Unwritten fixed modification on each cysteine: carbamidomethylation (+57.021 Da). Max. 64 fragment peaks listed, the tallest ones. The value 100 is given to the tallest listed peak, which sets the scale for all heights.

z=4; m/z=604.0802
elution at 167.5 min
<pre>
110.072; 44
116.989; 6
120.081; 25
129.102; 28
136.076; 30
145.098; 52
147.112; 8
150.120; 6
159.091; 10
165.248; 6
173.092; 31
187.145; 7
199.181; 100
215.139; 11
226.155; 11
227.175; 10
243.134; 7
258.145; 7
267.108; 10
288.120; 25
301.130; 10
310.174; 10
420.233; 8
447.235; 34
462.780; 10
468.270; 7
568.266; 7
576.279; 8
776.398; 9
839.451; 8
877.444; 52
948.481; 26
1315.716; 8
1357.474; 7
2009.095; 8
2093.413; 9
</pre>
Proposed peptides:
1. IITADPKKELENLATSLEHYK 0.90
PTMs: none
Calculated mass: 2412.2900 Da
Precursor error: +0.7 ppm
Explained intensity: 81%
Source protein: KIF-binding protein (KIFBP, Q96EK5)
Neutral mass: 2412.292 Da
Order not fixed by the main ion series: T3-L13, S16-L17
Identified fragments: 110.072 (immonium H); 129.102 (y1-H2O); 136.076 (immonium Y); 145.098 (TA-CO internal); 147.112 (y1); 173.092 (TA internal); 187.145 (IT-CO internal); 199.181 (a2); 215.139 (IT internal); 226.155 (PK internal); 227.175 (b2); 243.134 (EL internal); 258.145 (KE internal); 267.108 (EH internal); 288.120 (TAD internal); 301.130 (HY internal); 310.174 (y2); 447.235 (y3); 576.279 (y4); 776.398 (y6); 877.444 (y7); 948.481 (y8)

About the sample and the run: The origin of the sample is Homo sapiens. Sample conditions: strain: ZR-75-1; material: cultured breast cancer cells; health: breast carcinoma cell line; method: label-free LC-MS/MS, Q Exactive. Proteolytic enzyme: trypsin. Dissociation method: HCD.